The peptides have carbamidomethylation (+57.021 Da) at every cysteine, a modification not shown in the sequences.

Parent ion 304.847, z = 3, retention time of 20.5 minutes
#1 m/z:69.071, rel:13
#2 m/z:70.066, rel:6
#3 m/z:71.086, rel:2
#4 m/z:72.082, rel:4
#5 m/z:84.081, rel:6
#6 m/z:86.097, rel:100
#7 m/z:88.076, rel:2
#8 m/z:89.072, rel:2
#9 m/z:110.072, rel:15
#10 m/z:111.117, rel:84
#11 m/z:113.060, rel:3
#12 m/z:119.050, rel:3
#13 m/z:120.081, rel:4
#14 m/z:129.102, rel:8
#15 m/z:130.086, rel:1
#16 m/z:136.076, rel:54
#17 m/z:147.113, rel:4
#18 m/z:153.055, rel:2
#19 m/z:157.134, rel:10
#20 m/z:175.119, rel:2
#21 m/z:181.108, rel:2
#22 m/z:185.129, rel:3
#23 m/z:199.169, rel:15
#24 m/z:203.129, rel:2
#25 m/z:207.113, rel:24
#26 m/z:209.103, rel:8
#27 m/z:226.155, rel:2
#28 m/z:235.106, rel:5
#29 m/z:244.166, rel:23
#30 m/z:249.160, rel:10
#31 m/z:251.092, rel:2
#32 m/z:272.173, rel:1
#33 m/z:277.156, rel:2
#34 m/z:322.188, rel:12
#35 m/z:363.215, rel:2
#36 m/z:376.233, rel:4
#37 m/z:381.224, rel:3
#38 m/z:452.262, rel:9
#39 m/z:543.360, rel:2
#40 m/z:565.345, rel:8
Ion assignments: Imm-P (70.07); Imm-K-NH3 (84.08); Imm-L/I (86.10); Imm-H (110.07); y1-H2O (129.10); y1-NH3 (130.09); Imm-Y (136.08); y1 (147.11); a2 (157.13); int AH-CO (181.11); b2 (185.13); int AY-CO (207.11); int AH (209.10); y2-H2O (226.16); int AY (235.11); y2 (244.17); int YI-CO (249.16); int YI (277.16); int IAH (322.19); y3-H2O (363.22); y3 (381.22); y4 (452.26); y5 (565.35)
Peptide matches:
- LAYIAHPK 99%
Modifications: none
Molecular formula: C44H69N11O10
Monoisotopic mass: 911.5229 Da
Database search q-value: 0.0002
Observed mass: 911.519 Da
Order not shown by the fragments: L1-A2

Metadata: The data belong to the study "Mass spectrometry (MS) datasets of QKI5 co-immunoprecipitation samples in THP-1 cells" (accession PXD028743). Derived from Homo sapiens. Sample details: strain: THP-1; material: nuclear lysate; treatment: anti-QKI5 immunoprecipitation. Digestion: trypsin. Tandem mass spectra were obtained on Q Exactive by means of HCD fragmentation.